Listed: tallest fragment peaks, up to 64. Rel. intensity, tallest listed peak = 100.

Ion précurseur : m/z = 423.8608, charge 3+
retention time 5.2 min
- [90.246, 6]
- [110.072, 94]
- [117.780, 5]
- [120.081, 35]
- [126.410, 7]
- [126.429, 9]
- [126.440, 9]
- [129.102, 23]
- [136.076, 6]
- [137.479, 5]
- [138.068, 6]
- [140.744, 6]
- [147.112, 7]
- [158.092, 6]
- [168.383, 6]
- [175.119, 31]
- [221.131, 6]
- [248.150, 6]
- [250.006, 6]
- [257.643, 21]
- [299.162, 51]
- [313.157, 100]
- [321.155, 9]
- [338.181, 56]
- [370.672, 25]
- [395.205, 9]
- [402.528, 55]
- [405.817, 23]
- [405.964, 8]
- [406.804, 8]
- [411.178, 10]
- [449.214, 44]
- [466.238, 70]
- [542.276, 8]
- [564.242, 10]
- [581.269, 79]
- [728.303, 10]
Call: HKEFM[Oxidation]DQYR
Assignment confidence: 99%
Modified residues: oxidation on M5; Elemental formula: C55H80N16O17S; Theoretical neutral mass: 1268.5608 Da; Mass error: -0.2 ppm; Explained intensity: 60%; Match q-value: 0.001; Source protein: Glutamate pyruvate transaminase (SMACR_06144, A0A8S8ZJI5); Residues: 478-486; Order not shown by the fragments: H1-E3
Fragment ions:
110.07,immonium H
581.27,y4
466.24,y3
338.18,y2
402.53,precursor-CH4SO+++
449.21,y3-NH3
120.08,immonium F
175.12,y1
728.30,y5
564.24,y4-NH3
395.21,b3
321.16,y2-NH3
542.28,b4
136.08,immonium Y
248.15,b2-H2O
158.09,y1-NH3

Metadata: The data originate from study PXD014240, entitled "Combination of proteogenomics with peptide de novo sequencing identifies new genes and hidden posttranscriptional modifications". The material is from Sordaria macrospora. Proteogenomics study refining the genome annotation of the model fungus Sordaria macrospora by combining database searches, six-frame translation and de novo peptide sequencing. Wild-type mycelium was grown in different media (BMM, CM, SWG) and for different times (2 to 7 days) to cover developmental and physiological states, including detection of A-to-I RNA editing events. Recorded for this sample: strain: R19027 (wild type); genotype: wild type; genome: PRJNA391581; material: mycelium; time: 7 days; medium: BMM liquid medium; method: trypsin digestion, pH 8. Protease used: trypsin.